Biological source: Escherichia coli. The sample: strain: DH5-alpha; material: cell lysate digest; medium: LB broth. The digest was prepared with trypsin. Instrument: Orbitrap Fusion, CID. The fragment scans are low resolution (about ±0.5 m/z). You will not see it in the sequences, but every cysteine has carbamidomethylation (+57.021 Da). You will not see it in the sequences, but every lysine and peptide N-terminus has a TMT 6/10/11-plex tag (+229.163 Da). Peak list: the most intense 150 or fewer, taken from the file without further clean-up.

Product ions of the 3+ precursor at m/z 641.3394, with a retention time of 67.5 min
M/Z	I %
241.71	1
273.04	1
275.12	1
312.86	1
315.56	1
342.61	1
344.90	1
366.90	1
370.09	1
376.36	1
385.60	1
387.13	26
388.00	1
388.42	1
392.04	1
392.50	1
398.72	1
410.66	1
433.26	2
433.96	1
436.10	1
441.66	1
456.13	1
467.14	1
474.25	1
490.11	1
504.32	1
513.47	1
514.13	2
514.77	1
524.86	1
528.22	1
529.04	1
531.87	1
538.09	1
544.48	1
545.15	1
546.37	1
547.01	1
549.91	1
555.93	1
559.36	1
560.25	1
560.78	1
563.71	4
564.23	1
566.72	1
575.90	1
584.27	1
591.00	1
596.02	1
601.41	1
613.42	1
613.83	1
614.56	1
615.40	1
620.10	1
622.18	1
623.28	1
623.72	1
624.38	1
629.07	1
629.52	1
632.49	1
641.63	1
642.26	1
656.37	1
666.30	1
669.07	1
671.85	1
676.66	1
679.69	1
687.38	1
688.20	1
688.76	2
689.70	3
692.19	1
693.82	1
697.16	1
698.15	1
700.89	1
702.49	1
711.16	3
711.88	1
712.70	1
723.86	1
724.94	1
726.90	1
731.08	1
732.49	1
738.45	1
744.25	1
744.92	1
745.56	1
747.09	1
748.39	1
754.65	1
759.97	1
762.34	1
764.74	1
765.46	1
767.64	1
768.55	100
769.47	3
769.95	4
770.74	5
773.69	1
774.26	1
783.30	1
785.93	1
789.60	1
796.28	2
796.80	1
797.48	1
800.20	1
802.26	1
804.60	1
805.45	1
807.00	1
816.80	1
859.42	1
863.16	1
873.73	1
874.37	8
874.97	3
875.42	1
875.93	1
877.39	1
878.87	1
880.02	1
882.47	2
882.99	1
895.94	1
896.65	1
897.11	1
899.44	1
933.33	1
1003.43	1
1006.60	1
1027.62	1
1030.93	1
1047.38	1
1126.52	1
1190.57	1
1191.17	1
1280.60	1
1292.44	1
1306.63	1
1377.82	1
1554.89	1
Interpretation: DREGIVQVFFDPDR, probability 90%
Mods: only the fixed ones
Elemental formula: C83[13C]4H133N22[15N]O26
Mass error: +3.5 ppm
Matched intensity: 59%
From protein: Aspartate--tRNA ligase (aspS, Q8XCI7)
Organism: Escherichia coli
Order taken from the database: D1-V8, F9-D11, P12-D13
Fragment annotation: 387.13 y3 | 796.28 y6 | 563.71 b8 2+ | 768.55 b11 2+ | 874.37 b13 2+ | 882.47 b6-NH3 | 388.00 y3 iso1